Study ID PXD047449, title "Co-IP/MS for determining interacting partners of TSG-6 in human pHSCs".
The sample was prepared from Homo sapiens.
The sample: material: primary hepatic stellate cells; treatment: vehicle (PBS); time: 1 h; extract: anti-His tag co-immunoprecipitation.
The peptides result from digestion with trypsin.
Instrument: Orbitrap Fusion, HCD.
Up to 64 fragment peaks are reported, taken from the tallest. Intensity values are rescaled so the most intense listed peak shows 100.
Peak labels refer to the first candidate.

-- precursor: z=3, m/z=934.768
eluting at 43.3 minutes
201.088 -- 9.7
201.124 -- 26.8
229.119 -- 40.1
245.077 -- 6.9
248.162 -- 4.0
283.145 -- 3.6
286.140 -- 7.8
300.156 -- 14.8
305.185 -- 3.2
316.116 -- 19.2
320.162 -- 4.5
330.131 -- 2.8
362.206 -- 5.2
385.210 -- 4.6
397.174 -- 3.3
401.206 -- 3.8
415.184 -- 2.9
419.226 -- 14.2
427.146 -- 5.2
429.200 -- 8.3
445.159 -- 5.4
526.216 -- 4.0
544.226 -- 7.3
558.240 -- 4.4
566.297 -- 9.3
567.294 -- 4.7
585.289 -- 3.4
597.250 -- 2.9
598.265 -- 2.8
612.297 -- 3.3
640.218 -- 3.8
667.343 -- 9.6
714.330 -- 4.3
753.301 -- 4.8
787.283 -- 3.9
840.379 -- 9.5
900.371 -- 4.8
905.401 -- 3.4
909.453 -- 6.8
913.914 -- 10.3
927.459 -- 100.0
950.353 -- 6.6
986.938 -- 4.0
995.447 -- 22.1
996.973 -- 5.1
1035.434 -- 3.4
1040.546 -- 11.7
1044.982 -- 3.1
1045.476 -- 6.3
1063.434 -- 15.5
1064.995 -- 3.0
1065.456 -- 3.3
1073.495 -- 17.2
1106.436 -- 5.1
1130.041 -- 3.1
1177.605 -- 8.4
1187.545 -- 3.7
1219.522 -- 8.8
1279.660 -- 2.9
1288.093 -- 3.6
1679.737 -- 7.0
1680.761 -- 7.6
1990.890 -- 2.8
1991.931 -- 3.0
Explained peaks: 248.162 y2, 305.185 y3, 362.206 y4, 419.226 y5, 566.297 y6, 667.343 y7, 1044.982 y19++, 1073.495 y20++, 1130.041 y21++, 1187.545 y22++, 229.119 b2, 300.156 b3, 429.200 b4, 544.226 b5, 714.330 b7, 1064.995 y20-NH3++, 526.216 b5-H2O, 201.124 a2, 401.206 a4, 286.140 internal DLG, 316.116 internal AED, 330.131 internal EAE, 415.184 internal EDLG, 445.159 internal EAED, 1045.476 y19++ isotope
Proposed peptide: VEAEDLGIYFC[Trioxidation]SQTTHVPPTFGGGTK
Chance of being right: 30%
Neutral mass: 2801.282 Da